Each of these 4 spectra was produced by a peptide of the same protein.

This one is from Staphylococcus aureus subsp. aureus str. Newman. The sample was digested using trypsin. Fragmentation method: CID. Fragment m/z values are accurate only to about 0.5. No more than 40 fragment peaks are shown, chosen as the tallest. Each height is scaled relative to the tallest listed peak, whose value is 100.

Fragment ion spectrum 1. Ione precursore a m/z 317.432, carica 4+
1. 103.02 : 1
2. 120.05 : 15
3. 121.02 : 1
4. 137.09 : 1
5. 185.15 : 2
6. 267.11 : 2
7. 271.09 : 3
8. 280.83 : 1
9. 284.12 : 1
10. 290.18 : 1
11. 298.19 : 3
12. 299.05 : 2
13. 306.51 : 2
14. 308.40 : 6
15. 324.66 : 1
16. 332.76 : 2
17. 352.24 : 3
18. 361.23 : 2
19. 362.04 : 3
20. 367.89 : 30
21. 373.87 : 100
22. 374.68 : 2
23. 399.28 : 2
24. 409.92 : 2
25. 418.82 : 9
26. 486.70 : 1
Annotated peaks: y1 +R[+10.0083] at 185.15; y2 +L at 298.19; y7++ at 418.82; y9+++ +FK[+8.0142] at 373.87; y7-H2O++ at 409.92; immonium F at 120.05
First choice: FFK[+8.0142]GDK[+8.0142]ETLR[+10.0083] (confidence 0.99)

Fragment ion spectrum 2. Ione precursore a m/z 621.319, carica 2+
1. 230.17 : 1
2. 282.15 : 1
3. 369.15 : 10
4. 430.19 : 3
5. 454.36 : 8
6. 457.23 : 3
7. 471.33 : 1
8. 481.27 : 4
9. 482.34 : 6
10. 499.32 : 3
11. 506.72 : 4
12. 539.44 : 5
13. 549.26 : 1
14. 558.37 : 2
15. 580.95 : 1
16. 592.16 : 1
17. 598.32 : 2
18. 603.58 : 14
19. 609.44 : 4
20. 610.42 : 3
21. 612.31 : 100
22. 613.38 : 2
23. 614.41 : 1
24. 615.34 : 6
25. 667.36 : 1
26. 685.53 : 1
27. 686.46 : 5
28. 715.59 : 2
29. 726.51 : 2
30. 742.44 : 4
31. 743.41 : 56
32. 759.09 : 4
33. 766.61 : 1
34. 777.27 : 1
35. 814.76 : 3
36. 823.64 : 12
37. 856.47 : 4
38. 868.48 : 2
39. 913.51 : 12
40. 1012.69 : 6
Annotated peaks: y3 +MNR[+10.0083] at 430.19; y4 +Q at 558.37; y5 +G at 615.34; y6 +A at 686.46; y7 +G at 743.41; y8 +I at 856.47; y9 +G at 913.51; y9++ at 457.23; y10 +V at 1012.69; y10++ at 506.72; b2 +QT at 230.17; b5 +VGI at 499.32; b4-NH3 at 369.15; b5-H2O at 481.27; b5-NH3 at 482.34; b6-NH3 at 539.44; b7-H2O at 609.44; precursor-H2O++ at 612.31
First choice: QTVGIGAGQMNR[+10.0083] (confidence 0.99)

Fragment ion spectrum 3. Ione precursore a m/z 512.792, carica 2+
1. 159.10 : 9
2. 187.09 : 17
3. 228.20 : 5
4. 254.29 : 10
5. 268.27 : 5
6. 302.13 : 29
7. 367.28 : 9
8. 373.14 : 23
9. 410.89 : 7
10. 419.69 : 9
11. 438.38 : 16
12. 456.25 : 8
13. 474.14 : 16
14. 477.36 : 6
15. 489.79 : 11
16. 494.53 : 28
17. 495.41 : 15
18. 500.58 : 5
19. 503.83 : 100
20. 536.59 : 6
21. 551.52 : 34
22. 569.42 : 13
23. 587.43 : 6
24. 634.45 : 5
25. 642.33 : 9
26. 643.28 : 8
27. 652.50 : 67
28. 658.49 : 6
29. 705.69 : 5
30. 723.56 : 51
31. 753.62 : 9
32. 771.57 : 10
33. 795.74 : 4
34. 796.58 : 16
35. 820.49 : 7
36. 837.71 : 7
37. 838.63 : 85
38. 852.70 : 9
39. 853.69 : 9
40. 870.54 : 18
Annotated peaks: y2 +VK[+8.0142] at 254.29; y3 +L at 367.28; y4 +A at 438.38; y5 +L at 551.52; y6 +T at 652.50; y7 +A at 723.56; y8 +D at 838.63; b2 +DA at 187.09; b3 +D at 302.13; b4 +A at 373.14; b5 +T at 474.14; b6 +L at 587.43; b7 +A at 658.49; b8 +L at 771.57; b9 +V at 870.54; y6-H2O at 634.45; y8-H2O at 820.49; y8-H2O++ at 410.89; b5-H2O at 456.25; b6-H2O at 569.42; a2 at 159.10; precursor-H2O++ at 503.83
First choice: DADATLALVK[+8.0142] (confidence 0.99)

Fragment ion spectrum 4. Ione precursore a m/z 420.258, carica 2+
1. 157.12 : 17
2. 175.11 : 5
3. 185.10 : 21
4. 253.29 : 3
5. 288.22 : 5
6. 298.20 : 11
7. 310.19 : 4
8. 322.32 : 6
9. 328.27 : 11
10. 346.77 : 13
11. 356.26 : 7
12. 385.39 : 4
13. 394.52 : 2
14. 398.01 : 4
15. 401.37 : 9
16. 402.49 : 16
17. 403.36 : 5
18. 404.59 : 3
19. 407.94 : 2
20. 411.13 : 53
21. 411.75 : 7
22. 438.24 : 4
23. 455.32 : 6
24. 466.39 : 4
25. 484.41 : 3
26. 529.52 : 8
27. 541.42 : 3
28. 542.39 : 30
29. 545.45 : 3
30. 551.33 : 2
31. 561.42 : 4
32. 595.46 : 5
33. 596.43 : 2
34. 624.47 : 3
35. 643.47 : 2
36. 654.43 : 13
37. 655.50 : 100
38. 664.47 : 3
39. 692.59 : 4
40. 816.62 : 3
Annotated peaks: y3 +SNK[+8.0142] at 356.26; y4 +V at 455.32; y5 +S at 542.39; y6 +L at 655.50; y6++ at 328.27; b2 +AI at 185.10; b3 +L at 298.20; b4 +S at 385.39; b5 +V at 484.41; y4-NH3 at 438.24; b5-H2O at 466.39; a2 at 157.12; precursor-H2O++ at 411.13
First choice: AILSVSNK[+8.0142] (confidence 0.98)

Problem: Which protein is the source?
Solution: Bifunctional purine biosynthesis protein PurH (purH, A6QFT1).

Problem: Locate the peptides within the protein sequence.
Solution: AILSVSNK (4-11), FFKGDKETLR (187-196), DADATLALVK (235-244), QTVGIGAGQMNR (405-416).

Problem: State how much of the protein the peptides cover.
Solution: They cover 40 of 492 residues (8%).